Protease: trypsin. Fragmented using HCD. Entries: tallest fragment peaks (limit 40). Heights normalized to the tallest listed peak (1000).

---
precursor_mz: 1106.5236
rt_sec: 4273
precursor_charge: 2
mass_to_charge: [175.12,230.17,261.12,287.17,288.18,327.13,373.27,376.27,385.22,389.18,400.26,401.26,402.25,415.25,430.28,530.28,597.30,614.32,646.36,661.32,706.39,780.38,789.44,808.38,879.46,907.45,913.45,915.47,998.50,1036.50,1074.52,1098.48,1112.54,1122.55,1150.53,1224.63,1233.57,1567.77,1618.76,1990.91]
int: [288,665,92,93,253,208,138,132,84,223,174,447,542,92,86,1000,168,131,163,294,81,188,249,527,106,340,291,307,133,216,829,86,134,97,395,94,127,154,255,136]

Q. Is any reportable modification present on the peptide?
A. Yes, namely a TMT 6/10/11-plex tag on the N-terminus and oxidation on M10.

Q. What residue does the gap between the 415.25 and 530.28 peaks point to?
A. They sit 115.03 apart, and that matches aspartate (D) (residue mass 115.03).

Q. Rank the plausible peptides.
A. {"[TMT6plex]-GGADMFVENM[Oxidation]PGFPDNIR": "95%"}

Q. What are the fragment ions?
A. {"y1": 175.12, "cleaved tag": 230.17, "internal-PDN": 327.13, "y3-NH3": 385.22, "y3": 402.25, "b3": 415.25, "b4": 530.28, "y5-NH3": 597.30, "y5": 614.32, "b5": 661.32, "b6": 808.38, "a7": 879.46, "b7": 907.45, "y8": 915.47, "y9-CH4SO": 998.50, "b8": 1036.50, "prec-CH4SO(2+)": 1074.52, "y10-CH4SO": 1112.54, "a9": 1122.55, "b9": 1150.53, "b10-CH4SO": 1233.57, "y14-CH4SO": 1618.76}

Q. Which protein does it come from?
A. Adipocyte plasma membrane-associated protein (Apmap, Q9D7N9, Mus musculus), residues 291 to 308.

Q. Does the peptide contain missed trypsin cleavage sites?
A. Zero missed sites.